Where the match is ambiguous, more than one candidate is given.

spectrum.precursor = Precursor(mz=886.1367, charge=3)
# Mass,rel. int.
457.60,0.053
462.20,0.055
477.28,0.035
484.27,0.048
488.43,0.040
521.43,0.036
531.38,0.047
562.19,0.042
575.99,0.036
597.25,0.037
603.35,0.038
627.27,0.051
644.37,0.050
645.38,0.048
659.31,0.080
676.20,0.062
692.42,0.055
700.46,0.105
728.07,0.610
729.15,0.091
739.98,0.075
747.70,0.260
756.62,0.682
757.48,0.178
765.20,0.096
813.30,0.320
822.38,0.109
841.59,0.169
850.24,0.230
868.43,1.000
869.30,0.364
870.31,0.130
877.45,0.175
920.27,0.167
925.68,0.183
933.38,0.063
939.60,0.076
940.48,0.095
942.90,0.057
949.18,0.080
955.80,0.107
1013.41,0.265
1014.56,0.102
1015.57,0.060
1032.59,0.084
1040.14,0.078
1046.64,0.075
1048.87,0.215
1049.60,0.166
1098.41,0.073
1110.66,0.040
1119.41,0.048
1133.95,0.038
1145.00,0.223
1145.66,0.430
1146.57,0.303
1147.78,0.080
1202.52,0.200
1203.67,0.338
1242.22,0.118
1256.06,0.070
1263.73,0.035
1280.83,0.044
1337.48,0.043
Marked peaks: y5 = 644.37, y12++ = 692.42, y13++ +A = 728.07, y14++ +G = 756.62, y15++ +L = 813.30, y17++ +TL = 920.27, y18++ +A = 955.80, y19++ +D = 1013.41, y20++ +A = 1048.87, y21++ +V = 1098.41, y22++ +A = 1133.95, b5 = 462.20, b11 = 1032.59, b12 +L = 1145.66, b13 +G = 1202.52, y5-NH3 = 627.27, y7-NH3 = 841.59, b12 M+1 = 1146.57
Rank 1: [Formyl]-GASFAVADATLLGAPVESLTLNQQVR
Conf.: 70%
Also possible: GAS[Formyl]FAVADATLLGAPVESLTLNQQVR 15%
The site of the modification is ambiguous.
Measured neutral mass: 2655.388 Da

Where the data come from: This sample is of Arabidopsis thaliana origin. The peptides result from digestion with trypsin. For these measurements the instrument was LTQ Orbitrap Velos. MS2 resolution: low (0.5 m/z tolerance).